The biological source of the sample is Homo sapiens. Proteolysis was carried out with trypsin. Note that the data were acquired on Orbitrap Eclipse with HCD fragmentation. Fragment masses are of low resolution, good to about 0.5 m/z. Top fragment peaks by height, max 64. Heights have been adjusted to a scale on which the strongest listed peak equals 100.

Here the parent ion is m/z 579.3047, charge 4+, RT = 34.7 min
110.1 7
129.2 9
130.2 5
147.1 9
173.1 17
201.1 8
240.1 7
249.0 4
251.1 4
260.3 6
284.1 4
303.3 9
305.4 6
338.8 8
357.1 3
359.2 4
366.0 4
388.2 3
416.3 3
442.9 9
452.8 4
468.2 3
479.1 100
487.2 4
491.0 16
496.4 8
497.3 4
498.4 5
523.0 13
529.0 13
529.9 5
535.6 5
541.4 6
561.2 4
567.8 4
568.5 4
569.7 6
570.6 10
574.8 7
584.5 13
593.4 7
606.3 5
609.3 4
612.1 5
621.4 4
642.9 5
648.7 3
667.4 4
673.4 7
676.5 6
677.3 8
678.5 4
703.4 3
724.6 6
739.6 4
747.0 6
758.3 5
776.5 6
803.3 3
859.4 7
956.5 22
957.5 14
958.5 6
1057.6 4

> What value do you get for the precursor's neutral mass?
First m/z − 1.00728, then × 4: 2313.190 Da.

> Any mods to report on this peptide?
Yes. Mods: carbamidomethylation on C11.

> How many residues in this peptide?
22 residues in total.

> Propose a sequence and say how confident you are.
- QQNENVSRAVC[Carbamidomethyl]ALLNSGGGVIK (secure, 99%)

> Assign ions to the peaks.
[(147.1, "y1 +K"), (260.3, "y2 +I"), (359.2, "y3 +V"), (416.3, "y4 +G"), (956.5, "b8"), (479.1, "b8++"), (129.2, "y1-H2O or b2++")]

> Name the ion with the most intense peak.
Ion: b8++. m/z: 479.1. Corresponds to the first 8 residues (QQNENVSR), charge 2+.